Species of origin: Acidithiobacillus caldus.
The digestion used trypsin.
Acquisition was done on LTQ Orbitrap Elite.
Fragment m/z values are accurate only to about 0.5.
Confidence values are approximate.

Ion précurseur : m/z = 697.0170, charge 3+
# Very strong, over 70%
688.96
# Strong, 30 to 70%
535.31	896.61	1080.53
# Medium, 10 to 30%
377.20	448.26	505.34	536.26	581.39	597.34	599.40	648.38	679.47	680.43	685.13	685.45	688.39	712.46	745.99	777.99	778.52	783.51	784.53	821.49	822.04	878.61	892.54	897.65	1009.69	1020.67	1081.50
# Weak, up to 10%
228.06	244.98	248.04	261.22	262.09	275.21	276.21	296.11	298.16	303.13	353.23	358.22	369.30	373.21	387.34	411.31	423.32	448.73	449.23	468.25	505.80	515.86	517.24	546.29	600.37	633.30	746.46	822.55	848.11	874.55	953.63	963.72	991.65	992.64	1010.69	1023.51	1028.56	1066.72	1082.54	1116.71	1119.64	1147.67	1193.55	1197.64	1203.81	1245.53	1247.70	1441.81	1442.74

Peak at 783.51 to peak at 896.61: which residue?
The gap amounts to 113.10; the matching residue is leucine or isoleucine (L/I) at residue mass 113.08.

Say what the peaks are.
y2+ +DK: 262.09
y3+ +D: 377.20
y4+ +A: 448.26
y5+ +S: 535.31
y6+ +L: 648.38
y8+ +DE: 892.54
y9+ +M: 1023.51
y10+ +G: 1080.53
y11+ +L: 1193.55
y11++: 597.34
y13++ +AI: 688.96
y14++ +I: 745.99
b5+: 599.40
b6+ +I: 712.46
b7+ +A: 783.51
b8+ +I: 896.61
b9+ +L: 1009.69
b9++: 505.34
b10+ +G: 1066.72
b11+ +M: 1197.64
b13+ +DE: 1441.81
b14++ +L: 777.99
b15++ +S: 821.49
y5-H2O+: 517.24
y8-H2O+: 874.55
b3-H2O+: 353.23
b4-H2O+: 468.25
b5-H2O+: 581.39
b8-H2O+: 878.61
b9-H2O+: 991.65
b16-H2O++: 848.11
y5+ M+1: 536.26
b7+ M+1: 784.53
b8+ M+1: 897.65
b9+ M+1: 1010.69
y10+ M+1: 1081.50
b13+ M+1: 1442.74

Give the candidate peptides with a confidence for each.
ELQDIIAILGMDELSADDK (prob. 0.99)

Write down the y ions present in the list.
y2, y3, y4, y5, y6, y8, y9, y10, y11, y13 and y14.

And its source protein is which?
ATP synthase subunit beta (atpD, A0A1E7YWP9), residues 376 to 394.

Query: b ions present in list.
b5, b6, b7, b8, b9, b10, b11, b13, b14 and b15.